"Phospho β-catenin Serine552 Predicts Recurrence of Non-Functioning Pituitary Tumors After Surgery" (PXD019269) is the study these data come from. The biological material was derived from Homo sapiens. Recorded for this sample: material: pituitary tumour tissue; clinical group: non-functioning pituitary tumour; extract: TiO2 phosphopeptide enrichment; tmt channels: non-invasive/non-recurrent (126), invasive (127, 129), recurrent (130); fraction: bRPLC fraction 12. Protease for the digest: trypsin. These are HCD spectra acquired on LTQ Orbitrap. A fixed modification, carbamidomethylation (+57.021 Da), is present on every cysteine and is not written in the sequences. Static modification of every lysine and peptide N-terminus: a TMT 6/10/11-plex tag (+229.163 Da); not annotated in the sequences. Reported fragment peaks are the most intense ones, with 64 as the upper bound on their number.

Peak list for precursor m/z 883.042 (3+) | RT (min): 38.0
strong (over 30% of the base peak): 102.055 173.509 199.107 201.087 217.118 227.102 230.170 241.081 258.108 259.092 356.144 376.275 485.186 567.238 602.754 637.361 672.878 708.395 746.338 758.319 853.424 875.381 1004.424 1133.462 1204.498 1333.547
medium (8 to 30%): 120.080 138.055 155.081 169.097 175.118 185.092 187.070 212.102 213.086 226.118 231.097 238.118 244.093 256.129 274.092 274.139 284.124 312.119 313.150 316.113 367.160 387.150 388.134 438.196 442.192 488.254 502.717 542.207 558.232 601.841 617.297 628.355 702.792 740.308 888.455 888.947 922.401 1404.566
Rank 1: EEEEEEEEEASTEYGHQAHR (prob. 0.85)
Mods: only the fixed ones; Calculated mass: 2646.1157 Da; Source protein: Sarcoplasmic reticulum histidine-rich calcium-binding protein (HRC, P23327); Protein's organism: Homo sapiens; Order taken from the database: E1-E2, E8-H19
Peak labels:
m/z 175.12: y1
m/z 488.25: b2
m/z 617.30: b3
m/z 746.34: b4
m/z 875.38: b5
m/z 1004.42: b6
m/z 1133.46: b7
m/z 102.06: imm(E)
m/z 230.17: cleaved tag